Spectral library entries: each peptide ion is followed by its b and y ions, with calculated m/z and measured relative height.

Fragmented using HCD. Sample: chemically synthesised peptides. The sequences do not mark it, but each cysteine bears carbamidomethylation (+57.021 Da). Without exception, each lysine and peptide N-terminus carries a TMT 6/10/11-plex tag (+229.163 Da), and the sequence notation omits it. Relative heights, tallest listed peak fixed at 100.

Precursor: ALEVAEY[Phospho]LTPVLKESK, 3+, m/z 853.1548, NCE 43
301.207 <61.0> b1
376.276 <32.0> y1
414.291 <33.0> b2
463.308 <27.0> y2
475.308 <10.0> y4++
531.850 <21.0> y5++
543.334 <100.0> b3
581.384 <3.0> y6++
592.350 <27.0> y3
629.910 <64.0> y7++
642.402 <60.0> b4
680.434 <12.0> y8++
713.440 <48.0> b5
842.482 <55.0> b6
949.608 <18.0> y4
1062.692 <15.0> y5
1085.512 <22.0> b7
1198.596 <8.0> b8
1258.813 <29.0> y7
1299.644 <4.0> b9
1359.861 <7.0> y8

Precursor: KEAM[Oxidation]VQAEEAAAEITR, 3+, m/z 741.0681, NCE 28
467.775 <50.0> b4++
517.309 <50.0> b5++
581.339 <100.0> b6++
616.857 <50.0> b7++
681.379 <50.0> b8++
731.405 <50.0> y7
745.900 <50.0> b9++
1060.527 <50.0> y10

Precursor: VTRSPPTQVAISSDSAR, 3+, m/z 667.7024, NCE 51
175.119 <100.0> y1
246.156 <12.0> y2
293.697 <21.0> b3++
329.239 <46.0> b1
333.188 <91.0> y3
337.213 <5.0> b4++
385.740 <4.0> b5++
430.286 <23.0> b2
434.266 <5.0> b6++
448.215 <5.0> y4
484.790 <13.0> b7++
535.247 <6.0> y5
548.819 <46.0> b8++
586.387 <11.0> b3
598.353 <14.0> b9++
622.279 <19.0> y6
633.872 <10.0> b10++
673.419 <4.0> b4
735.363 <8.0> y7
806.400 <17.0> y8
905.469 <8.0> y9
968.573 <6.0> b7
1033.527 <2.0> y10
1096.631 <6.0> b8
1134.575 <3.0> y11
1195.700 <2.0> b9
1231.628 <3.0> y12
1328.680 <2.0> y13

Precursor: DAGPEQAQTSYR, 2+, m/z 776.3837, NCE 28
175.119 <44.0> y1
338.182 <6.0> y2
345.197 <100.0> b1
416.234 <52.0> b2
425.214 <12.0> y3
473.256 <48.0> b3
526.262 <8.0> y4
654.321 <13.0> y5
699.351 <55.0> b5
725.358 <15.0> y6
827.410 <29.0> b6
853.416 <38.0> y7
898.447 <22.0> b7
1026.505 <17.0> b8
1079.512 <28.0> y9
1127.553 <13.0> b9
1136.533 <38.0> y10
1207.570 <51.0> y11
1377.648 <10.0> b11

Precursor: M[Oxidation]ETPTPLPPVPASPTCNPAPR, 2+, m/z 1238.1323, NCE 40
175.119 <8.0> y1
272.172 <10.0> y2
343.209 <2.0> y3
377.206 <8.0> b1
440.262 <28.0> y4
506.248 <16.0> b2
554.305 <8.0> y5
584.282 <3.0> y11++
607.296 <14.0> b3
714.335 <4.0> y6
730.869 <16.0> y14++
805.396 <7.0> b5
815.383 <2.0> y7
912.436 <19.0> y8
999.468 <11.0> y9
1015.533 <7.0> b7
1070.505 <5.0> y10
1167.557 <64.0> y11
1266.626 <5.0> y12
1363.679 <25.0> y13
1460.731 <100.0> y14
1573.816 <6.0> y15
1670.868 <35.0> y16
1868.969 <19.0> y18

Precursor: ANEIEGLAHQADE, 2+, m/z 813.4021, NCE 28
263.087 <3.0> y2
301.207 <3.0> b1
462.183 <12.0> y4
544.293 <7.0> b3
582.814 <45.0> b9++
599.242 <25.0> y5
646.843 <100.0> b10++
657.377 <6.0> b4
670.279 <11.0> y6
682.362 <63.0> b11++
739.875 <60.0> b12++
786.419 <13.0> b5
840.385 <5.0> y8
843.441 <14.0> b6
956.525 <24.0> b7
969.427 <3.0> y9
1027.562 <54.0> b8
1164.621 <16.0> b9
1325.597 <2.0> y12
1478.744 <2.0> b12

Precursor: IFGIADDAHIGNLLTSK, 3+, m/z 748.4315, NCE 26
343.254 <6.0> b1
376.276 <9.0> y1
463.308 <17.0> y2
490.323 <2.0> b2
537.840 <4.0> y8++
547.344 <1.0> b3
564.355 <44.0> y3
585.311 <100.0> b9++
606.369 <15.0> y9++
641.853 <73.0> b10++
660.428 <4.0> b4
670.364 <22.0> b11++
677.440 <45.0> y4
699.401 <10.0> y11++
727.385 <35.0> b12++
731.465 <2.0> b5
783.927 <66.0> b13++
790.524 <11.0> y5
792.433 <2.0> y13++
840.470 <36.0> b14++
846.492 <7.0> b6
877.486 <3.0> y15++
890.993 <9.0> b15++
904.567 <11.0> y6
934.509 <3.0> b16++
951.020 <6.0> y16++
961.588 <63.0> y7
1032.556 <23.0> b8
1074.672 <17.0> y8
1169.615 <5.0> b9

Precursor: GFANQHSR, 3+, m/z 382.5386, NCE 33
175.119 <35.0> y1
200.109 <22.0> y3++
262.151 <66.0> y2
287.192 <31.0> b1
321.159 <2.0> y5++
399.210 <55.0> y3
434.260 <100.0> b2
486.248 <3.0> b7++
505.297 <65.0> b3
527.268 <18.0> y4
619.340 <39.0> b4
641.311 <9.0> y5
712.349 <3.0> y6
747.399 <6.0> b5

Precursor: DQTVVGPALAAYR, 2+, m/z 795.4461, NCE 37
175.119 <69.0> y1
338.182 <11.0> y2
345.197 <89.0> b1
409.219 <10.0> y3
473.256 <48.0> b2
480.257 <14.0> y4
559.322 <2.0> y11++
574.303 <78.0> b3
593.341 <8.0> y5
623.351 <1.0> y12++
664.378 <3.0> y6
673.372 <100.0> b4
761.430 <30.0> y7
772.440 <88.0> b5
818.452 <85.0> y8
829.462 <67.0> b6
917.520 <69.0> y9
926.514 <3.0> b7
997.552 <41.0> b8
1016.589 <38.0> y10
1110.636 <12.0> b9
1117.636 <35.0> y11
1181.673 <14.0> b10
1245.695 <56.0> y12
1252.710 <8.0> b11

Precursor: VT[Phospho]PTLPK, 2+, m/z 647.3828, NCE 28
329.239 <13.0> b1
376.276 <2.0> y1
473.328 <36.0> y2
510.253 <48.0> b2
586.413 <7.0> y3
687.460 <1.0> y4
784.513 <100.0> y5
821.437 <3.0> b5

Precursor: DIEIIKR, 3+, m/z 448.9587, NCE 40
175.119 <66.0> y1
266.692 <3.0> y2++
323.234 <3.0> y3++
345.197 <55.0> b1
379.776 <23.0> y4++
444.297 <6.0> y5++
458.281 <39.0> b2
500.839 <32.0> y6++
532.377 <3.0> y2
587.324 <100.0> b3
645.461 <3.0> y3
700.408 <32.0> b4
758.545 <3.0> y4
813.492 <10.0> b5
887.588 <3.0> y5

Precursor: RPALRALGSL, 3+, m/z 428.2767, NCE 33
132.102 <100.0> y1
193.639 <71.4> b1++
219.134 <57.1> y2
276.155 <4.8> y3
277.684 <4.8> b3++
334.226 <4.8> b4++
386.271 <12.7> b1
412.277 <11.1> b5++
447.795 <4.8> b6++
449.279 <6.3> y9++
483.324 <3.2> b2
504.337 <4.8> b7++
532.848 <14.3> b8++
554.361 <28.6> b3
576.364 <12.7> b9++
616.378 <4.8> y6
729.462 <3.2> y7
800.499 <1.6> y8
897.552 <17.5> y9

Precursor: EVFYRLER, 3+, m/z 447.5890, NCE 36
175.119 <100.0> y1
209.126 <2.0> y3++
287.177 <4.0> y4++
304.162 <19.0> y2
359.213 <75.0> b1
368.709 <8.0> y5++
417.246 <49.0> y3
442.243 <10.0> y6++
458.281 <93.0> b2
462.761 <27.0> b5++
491.777 <39.0> y7++
519.303 <5.0> b6++
583.824 <19.0> b7++
605.350 <49.0> b3
736.410 <1.0> y5
768.413 <7.0> b4
883.478 <2.0> y6
982.547 <3.0> y7

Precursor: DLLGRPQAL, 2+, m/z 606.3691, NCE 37
132.102 <11.6> y1
203.139 <11.6> y2
331.198 <5.8> y3
345.197 <100.0> b1
392.748 <81.2> b5++
428.250 <59.4> y4
441.274 <7.2> b6++
458.281 <62.3> b2
505.303 <23.2> b7++
540.822 <17.4> b8++
571.365 <79.7> b3
584.352 <8.7> y5
628.387 <34.8> b4
641.373 <34.8> y6
754.457 <47.8> y7
784.488 <11.6> b5
867.541 <95.7> y8
881.541 <2.9> b6